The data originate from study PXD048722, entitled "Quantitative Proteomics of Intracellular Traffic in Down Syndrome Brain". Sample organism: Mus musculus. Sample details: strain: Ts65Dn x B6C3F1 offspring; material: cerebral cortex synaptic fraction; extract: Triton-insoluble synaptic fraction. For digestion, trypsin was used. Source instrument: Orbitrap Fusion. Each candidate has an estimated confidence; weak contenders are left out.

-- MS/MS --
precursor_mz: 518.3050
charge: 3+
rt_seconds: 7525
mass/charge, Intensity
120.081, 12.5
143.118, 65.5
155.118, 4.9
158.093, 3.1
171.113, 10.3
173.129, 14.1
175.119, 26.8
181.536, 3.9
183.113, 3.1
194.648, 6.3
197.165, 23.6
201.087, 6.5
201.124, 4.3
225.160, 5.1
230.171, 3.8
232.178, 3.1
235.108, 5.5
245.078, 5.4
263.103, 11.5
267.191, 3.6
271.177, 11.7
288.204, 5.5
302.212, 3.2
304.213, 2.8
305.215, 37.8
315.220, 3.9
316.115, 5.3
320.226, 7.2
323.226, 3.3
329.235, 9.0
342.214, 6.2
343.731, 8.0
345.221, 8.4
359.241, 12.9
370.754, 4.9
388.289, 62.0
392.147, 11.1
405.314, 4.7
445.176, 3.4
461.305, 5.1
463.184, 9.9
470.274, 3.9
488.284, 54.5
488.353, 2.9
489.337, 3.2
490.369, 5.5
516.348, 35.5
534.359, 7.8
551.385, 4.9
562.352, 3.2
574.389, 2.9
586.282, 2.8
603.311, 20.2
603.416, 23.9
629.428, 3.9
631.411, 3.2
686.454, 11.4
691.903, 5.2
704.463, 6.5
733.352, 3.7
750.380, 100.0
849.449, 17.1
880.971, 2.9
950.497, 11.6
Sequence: GLK(+304.21)TVFDEAIR
Confidence: high, 99%
Formula: C64[13C]7H118N16[15N]2O20
Calculated mass: 1551.8945 Da
Mass error: -0.9 ppm
Share of listed intensity explained: 74%
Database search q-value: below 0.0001
Measured neutral mass: 1551.893 Da
Marked peaks: 175.119 (y1+); 288.204 (y2+); 359.241 (y3+); 488.284 (y4+); 603.311 (y5+); 750.380 (y6+); 849.449 (y7+); 950.497 (y8+); 691.903 (y9++); 171.113 (b2+); 603.416 (b3+); 302.212 (b3++); 704.463 (b4+); 158.093 (y1-NH3+); 271.177 (y2-NH3+); 342.214 (y3-NH3+); 470.274 (y4-H2O+); 586.282 (y5-NH3+); 733.352 (y6-NH3+); 686.454 (b4-H2O+); 343.731 (b4-H2O++); 143.118 (a2+); 173.129 (TV-CO internal); 183.113 (TV-H2O internal); 201.087 (EA internal); 201.124 (TV internal); 235.108 (FD-CO internal); 245.078 (DE internal); 263.103 (FD internal); 316.115 (DEA internal); 392.147 (FDE internal); 463.184 (FDEA internal); 516.348 (K(+304.21)T-H2O internal); 534.359 (K(+304.21)T internal); 120.081 (imm(F)); 305.215 (cleaved tag)